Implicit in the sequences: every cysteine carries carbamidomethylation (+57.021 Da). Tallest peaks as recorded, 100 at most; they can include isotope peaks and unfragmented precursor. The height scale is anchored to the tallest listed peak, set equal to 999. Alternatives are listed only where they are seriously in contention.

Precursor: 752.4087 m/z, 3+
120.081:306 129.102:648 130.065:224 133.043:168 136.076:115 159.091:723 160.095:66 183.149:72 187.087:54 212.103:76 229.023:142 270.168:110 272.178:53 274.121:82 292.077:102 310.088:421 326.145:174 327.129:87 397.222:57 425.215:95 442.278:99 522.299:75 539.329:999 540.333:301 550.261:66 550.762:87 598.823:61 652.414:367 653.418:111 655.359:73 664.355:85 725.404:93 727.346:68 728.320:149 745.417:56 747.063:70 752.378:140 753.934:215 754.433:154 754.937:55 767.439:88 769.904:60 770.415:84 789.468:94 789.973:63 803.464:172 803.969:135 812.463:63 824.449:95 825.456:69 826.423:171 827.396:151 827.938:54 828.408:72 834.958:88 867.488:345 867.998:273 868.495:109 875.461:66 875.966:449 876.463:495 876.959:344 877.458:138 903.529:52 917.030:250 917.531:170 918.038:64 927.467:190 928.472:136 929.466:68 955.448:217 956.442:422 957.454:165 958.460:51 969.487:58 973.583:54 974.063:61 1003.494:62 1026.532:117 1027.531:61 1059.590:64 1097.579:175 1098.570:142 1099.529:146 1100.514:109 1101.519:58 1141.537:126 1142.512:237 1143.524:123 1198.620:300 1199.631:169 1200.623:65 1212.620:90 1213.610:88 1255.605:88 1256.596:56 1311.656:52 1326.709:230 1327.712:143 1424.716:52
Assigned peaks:
310.088,y2
803.464,b15²⁺
867.488,b16²⁺
917.030,b17²⁺
973.583,b18²⁺
292.077,y2-H2O
745.417,b14-NH3²⁺
133.043,Imm-C(cam)
803.969,b15²⁺+i
917.531,b17²⁺+i
918.038,b17²⁺+2i
Suggested sequence: KIEVRIPTPLNTSGVQVICM
Confidence: 90%
Molecular formula: C98H171N27O29S2
Mass error: -6.0 ppm
Share of listed intensity explained: 13%
Bonds covered: 4 of 19

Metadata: The sample was sourced from Homo sapiens. The sample: material: frontal cortex; clinical group: Alzheimer's disease. Protease used: Lys-N. Data were collected with HCD fragmentation on Orbitrap Eclipse.